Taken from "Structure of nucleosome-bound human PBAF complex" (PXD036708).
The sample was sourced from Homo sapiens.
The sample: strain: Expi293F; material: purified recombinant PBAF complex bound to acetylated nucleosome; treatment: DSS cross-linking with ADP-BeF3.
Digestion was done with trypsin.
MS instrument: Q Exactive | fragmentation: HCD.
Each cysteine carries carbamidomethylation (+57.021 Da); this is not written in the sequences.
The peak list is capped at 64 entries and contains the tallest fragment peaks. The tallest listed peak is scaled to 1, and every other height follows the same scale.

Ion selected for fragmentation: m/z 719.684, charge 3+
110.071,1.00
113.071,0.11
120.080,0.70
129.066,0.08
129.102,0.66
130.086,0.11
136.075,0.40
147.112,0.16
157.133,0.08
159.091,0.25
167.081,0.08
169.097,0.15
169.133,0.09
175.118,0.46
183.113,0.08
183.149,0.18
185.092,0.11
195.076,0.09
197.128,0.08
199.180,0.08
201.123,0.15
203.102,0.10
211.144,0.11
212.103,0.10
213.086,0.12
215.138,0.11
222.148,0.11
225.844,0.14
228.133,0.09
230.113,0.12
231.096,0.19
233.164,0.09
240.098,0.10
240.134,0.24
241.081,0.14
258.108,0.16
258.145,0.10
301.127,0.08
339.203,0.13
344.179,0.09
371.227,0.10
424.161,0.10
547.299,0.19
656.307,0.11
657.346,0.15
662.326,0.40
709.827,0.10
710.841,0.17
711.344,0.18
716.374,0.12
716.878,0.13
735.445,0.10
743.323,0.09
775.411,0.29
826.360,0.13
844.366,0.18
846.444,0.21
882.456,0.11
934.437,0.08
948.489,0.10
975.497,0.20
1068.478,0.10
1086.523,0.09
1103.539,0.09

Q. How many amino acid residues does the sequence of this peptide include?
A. Length: 18 residues.

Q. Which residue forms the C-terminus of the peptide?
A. Arginine (R)

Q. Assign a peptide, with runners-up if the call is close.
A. QEEVEQTPLQEALN[+0.9840]QLMR (0.98)

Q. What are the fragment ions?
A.
175.118 → y1
230.113 → a2
240.098 → b2-H2O
241.081 → b2-NH3
258.108 → b2
339.203 → internal PLQ
547.299 → y4
657.346 → y11++
662.326 → y5
743.323 → b6
775.411 → y6
826.360 → b7-H2O
844.366 → b7
846.444 → y7
975.497 → y8
1086.523 → y9-NH3
1103.539 → y9